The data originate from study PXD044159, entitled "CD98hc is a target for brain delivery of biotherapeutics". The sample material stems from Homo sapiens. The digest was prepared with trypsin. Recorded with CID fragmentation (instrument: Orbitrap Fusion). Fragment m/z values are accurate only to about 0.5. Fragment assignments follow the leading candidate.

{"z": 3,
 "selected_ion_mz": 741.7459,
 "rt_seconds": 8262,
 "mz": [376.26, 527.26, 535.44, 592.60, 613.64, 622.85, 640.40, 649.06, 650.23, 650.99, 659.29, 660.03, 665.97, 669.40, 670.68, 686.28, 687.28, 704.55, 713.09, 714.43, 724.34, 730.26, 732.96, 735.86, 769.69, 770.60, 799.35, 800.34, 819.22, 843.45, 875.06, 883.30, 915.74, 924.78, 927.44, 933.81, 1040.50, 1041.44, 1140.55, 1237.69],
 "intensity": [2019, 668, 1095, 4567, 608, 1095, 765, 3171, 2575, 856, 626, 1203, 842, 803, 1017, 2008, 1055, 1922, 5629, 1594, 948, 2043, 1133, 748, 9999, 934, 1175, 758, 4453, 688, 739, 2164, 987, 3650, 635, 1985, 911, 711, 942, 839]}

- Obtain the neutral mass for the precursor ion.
  Neutral mass: 2222.216 Da; formula: (m/z − 1.00728) × 3.

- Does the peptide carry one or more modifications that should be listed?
  Yes. To be listed: a TMT 6/10/11-plex tag on K17.

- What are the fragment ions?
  {"376.26": "y1", "535.44": "y7²⁺", "592.60": "y8²⁺", "649.06": "y9²⁺", "713.09": "y10²⁺", "769.69": "y11²⁺", "819.22": "y12²⁺", "883.30": "y13²⁺", "933.81": "y14²⁺", "622.85": "y14³⁺", "665.97": "y15³⁺", "686.28": "b6", "799.35": "b7", "927.44": "b8", "1040.50": "b9", "924.78": "b16²⁺", "669.40": "b6-NH3", "735.86": "prec-H2O³⁺", "687.28": "b6 iso1", "800.34": "b7 iso1", "1041.44": "b9 iso1"}

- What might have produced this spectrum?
  DLETQVIQLNEQVHSLK[+229.1629]
Chance of being right: 99%
Could also be: -

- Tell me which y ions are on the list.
  y1, y7, y8, y9, y10, y11, y12, y13, y14 and y15.

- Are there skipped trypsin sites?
  None present.

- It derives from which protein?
  Microtubule-associated protein RP/EB family member 2 (MAPRE2, Q15555), residues 239 to 255.